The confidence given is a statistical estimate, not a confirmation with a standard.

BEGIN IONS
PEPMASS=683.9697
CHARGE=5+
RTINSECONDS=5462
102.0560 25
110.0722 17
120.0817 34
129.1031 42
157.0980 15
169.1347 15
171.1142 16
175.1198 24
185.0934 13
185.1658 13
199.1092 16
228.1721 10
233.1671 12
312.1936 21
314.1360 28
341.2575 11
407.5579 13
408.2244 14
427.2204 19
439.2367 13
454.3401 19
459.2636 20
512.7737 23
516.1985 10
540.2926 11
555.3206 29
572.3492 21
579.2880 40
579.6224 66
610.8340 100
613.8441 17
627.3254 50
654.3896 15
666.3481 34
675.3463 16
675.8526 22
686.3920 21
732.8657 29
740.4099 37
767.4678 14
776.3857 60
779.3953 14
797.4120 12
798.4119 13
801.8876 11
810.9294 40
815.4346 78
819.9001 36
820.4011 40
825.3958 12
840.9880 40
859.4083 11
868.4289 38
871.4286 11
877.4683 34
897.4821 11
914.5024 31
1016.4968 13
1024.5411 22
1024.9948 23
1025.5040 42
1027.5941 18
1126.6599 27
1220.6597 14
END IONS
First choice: TPIFLNEVLVKLPTDPSSDEPVFHISHIDR
P(correct): 98%
Elemental formula: C156H243N39O47
Precursor error: +8.7 ppm
Share of listed intensity explained: 79%
Cleavages seen: 21 of 29
Protein: Intersectin-2 (ITSN2, Q9NZM3)
Position in protein: 1491-1520
Organism: Homo sapiens
Order not fixed by the main ion series: T1-P2, K11-L12, P13-D15, D19-E20, P21-V22, H27-D29
Identified fragments: 610.8340 (y10^2), 815.4346 (b7), 579.6224 (y15^3+i), 776.3857 (y13^2), 627.3254 (y5), 1025.5040 (y18^2+i), 840.9880 (b15^2), 579.2880 (y15^3), 820.4011 (y14^2+i), 868.4289 (y15^2), 740.4099 (y6), 819.9001 (y14^2), 120.0817 (F immonium), 877.4683 (y7), 666.3481 (y11-18^2), 914.5024 (b8), 732.8657 (y12^2), 314.1360 (internal-PTD), 1126.6599 (b10), 102.0560 (E immonium), 175.1198 (y1), 512.7737 (y8^2), 1024.9948 (y18^2), 1024.5411 (y8), 572.3492 (b5), 312.1936 (b3), 686.3920 (b6), 459.2636 (b4), 454.3401 (internal-LVKL), 427.2204 (internal-LPTD), 1027.5941 (b9), 110.0722 (H immonium), 199.1092 (b2), 171.1142 (a2), 157.0980 (internal-PS-28), 1220.6597 (y10), 407.5579 (y10^3), 439.2367 (y7^2), 798.4119 (b7-17), 185.0934 (internal-PS), 341.2575 (internal-LVK), 897.4821 (b8-17), 540.2926 (y4), 228.1721 (internal-VK), 516.1985 (internal-PSSDE)

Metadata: Origin (species): Homo sapiens. Protease: trypsin. Ions fragmented via HCD.